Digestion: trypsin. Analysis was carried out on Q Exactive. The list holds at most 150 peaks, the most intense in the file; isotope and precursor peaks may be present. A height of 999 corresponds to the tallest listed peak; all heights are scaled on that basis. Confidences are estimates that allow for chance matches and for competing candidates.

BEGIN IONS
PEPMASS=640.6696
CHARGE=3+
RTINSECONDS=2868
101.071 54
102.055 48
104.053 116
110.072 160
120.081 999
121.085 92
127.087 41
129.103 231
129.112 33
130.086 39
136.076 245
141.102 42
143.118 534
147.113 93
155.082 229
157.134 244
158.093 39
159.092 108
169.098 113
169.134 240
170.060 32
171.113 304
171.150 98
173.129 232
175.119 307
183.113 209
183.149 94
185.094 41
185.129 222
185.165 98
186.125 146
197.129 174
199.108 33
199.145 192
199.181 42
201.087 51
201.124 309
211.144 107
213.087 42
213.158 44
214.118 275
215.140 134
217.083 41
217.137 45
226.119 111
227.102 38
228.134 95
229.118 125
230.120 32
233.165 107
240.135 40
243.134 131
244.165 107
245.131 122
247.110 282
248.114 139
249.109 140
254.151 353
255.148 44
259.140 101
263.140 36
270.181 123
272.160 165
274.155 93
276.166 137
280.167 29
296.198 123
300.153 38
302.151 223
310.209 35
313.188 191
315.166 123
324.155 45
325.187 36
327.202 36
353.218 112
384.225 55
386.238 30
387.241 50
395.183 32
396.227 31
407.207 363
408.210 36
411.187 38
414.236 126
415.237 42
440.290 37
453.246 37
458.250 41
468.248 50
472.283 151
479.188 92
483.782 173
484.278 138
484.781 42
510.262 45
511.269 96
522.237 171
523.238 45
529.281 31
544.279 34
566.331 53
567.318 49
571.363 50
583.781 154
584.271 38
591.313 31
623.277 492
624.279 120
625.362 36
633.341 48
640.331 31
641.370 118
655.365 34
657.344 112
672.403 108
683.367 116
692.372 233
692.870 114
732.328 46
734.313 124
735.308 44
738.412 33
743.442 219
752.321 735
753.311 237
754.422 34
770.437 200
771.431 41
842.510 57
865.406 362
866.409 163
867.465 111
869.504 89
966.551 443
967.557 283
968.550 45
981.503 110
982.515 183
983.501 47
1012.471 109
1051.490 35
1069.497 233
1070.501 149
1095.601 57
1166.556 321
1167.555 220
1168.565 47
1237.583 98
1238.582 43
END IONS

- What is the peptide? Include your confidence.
  GITVNVVAPGFIETDMTR
Confidence in the match: 99%

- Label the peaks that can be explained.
  - 120.081: Imm-F
- 752.321: y6+
- 143.118: a2+
- 623.277: y5+
- 407.207: y3+
- 865.406: y7+
- 254.151: b3-H2O+
- 1166.556: y10+
- 201.124: int(TV)
- 175.119: y1+
- 171.113: b2+
- 214.118: int(VN)
- 1069.497: y9+
- 173.129: int(TV-CO)
- 155.082: int(PG)
- 302.151: int(PGF)
- 1167.555: y10+ iso1
- 183.113: int(TV-H2O)
- 199.145: int(VV)
- 313.188: int(VNV)
- 197.129: int(IT-H2O)
- 522.237: y4+
- 272.160: b3+
- 866.409: y7+ iso1
- 583.781: y10++
- 1070.501: y9+ iso1
- 186.125: int(VN-CO)
- 276.166: y2+
- 215.140: int(IT)
- 243.134: int(IE)
- 414.236: int(TVNV)
- 734.313: y6-H2O+
- 270.181: int(VVA)
- 315.166: int(TVN)
- 624.279: y5+ iso1
- 104.053: Imm-M
- 169.098: int(AP)
- 353.218: b4-H2O+
- 226.119: int(APG)
- 1012.471: y8+
- 244.165: a3+
- 259.140: y2-NH3+
- 1237.583: y11+
- 171.150: int(VV-CO)
- 121.085: Imm-F iso1
- 384.225: int(NVVA)
- 566.331: b6-H2O+
- 468.248: b5-NH3+
- 567.318: b6-NH3+
- 102.055: Imm-E
- 1168.565: y10+ iso2
- 523.238: y4+ iso1
- 1238.582: y11+ iso1
- 415.237: int(PGFI)
- 141.102: int(AP-CO)
- 217.083: int(TD)
- 127.087: int(PG-CO)
- 158.093: y1-NH3+
- 325.187: int(VAPG)
- 408.210: y3+ iso1
- 1051.490: y9-H2O+
- 544.279: int(PGFIE)
- 129.112: Imm-R

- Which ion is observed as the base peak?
  Ion Imm-F is the peak at m/z 120.081: the immonium ion of phenylalanine.

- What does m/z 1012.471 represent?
  m/z 1012.471 is assigned as y8+, that is, the last 8 residues (FIETDMTR), charge 1+.

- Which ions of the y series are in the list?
  y1, y2, y3, y4, y5, y6, y7, y8, y9, y10 and y11.